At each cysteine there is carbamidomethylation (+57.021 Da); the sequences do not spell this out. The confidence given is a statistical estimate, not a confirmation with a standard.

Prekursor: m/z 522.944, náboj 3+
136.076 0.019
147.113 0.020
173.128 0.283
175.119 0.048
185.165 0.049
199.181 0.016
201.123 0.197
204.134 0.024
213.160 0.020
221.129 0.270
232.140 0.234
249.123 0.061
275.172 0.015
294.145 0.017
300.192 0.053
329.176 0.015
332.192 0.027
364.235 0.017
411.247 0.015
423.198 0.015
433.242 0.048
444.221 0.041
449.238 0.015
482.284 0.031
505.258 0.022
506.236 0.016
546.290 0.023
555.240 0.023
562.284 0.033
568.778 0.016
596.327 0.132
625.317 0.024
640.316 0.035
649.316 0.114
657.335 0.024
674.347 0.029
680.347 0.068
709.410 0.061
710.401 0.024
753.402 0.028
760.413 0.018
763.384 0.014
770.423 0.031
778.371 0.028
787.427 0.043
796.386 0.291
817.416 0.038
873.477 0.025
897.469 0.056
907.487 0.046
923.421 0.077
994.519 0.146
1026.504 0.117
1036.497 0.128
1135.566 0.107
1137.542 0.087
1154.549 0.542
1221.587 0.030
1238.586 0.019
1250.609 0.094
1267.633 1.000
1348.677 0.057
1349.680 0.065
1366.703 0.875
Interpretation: SLVLCSHLGRPDGR [near certain]
Modifications: only the fixed ones; Formula: C65H111N23O20S; Calculated monoisotopic mass: 1565.8096 Da; Explained intensity: 62%; Measured neutral mass: 1565.810 Da
Matched peaks: 1267.63 -> y11, 1366.70 -> y12, 1154.55 -> y10, 173.13 -> a2, 232.14 -> y2, 201.12 -> b2, 994.52 -> y9, 1250.61 -> y11-NH3, 1349.68 -> y12-NH3, 300.19 -> b3, 185.17 -> internal-LV-CO, 175.12 -> y1, 907.49 -> y8, 444.22 -> y4, 640.32 -> y6-NH3, 770.42 -> y7, 753.40 -> y7-NH3, 625.32 -> y11-H2O(2+), 213.16 -> internal-LV, 568.78 -> y10-H2O(2+), 329.18 -> y6(2+)

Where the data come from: Sample conditions: organism: Cuerna striata; material: spermatostyles (pooled from several males); extract: SDS-PAGE gel slice, in-gel tryptic digest; fraction: gel slice 2. Proteolysis: trypsin. Instrument = Orbitrap Fusion Lumos.